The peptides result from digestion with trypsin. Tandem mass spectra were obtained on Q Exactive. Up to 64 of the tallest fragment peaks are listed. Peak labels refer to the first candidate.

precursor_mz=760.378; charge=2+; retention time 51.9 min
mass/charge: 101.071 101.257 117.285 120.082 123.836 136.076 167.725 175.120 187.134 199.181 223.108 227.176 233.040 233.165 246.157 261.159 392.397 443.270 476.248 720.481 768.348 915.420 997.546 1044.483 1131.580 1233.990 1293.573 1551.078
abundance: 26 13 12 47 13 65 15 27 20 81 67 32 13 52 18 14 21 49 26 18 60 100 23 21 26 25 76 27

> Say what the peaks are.
101.071 immonium Q, 120.082 immonium F, 136.076 immonium Y, 175.120 y1, 199.181 a2, 227.176 b2, 246.157 y2, 476.248 y4, 768.348 y6, 915.420 y7, 1293.573 y10

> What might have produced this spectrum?
ILSYQFYETEAR
Estimated probability: 0.99

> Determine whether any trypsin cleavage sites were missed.
Count: 0.

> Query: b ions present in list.
b2.

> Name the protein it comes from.
Uncharacterized protein (HMPREF9195_00763, A0AA87TFE8, Treponema medium), residues 91 to 102.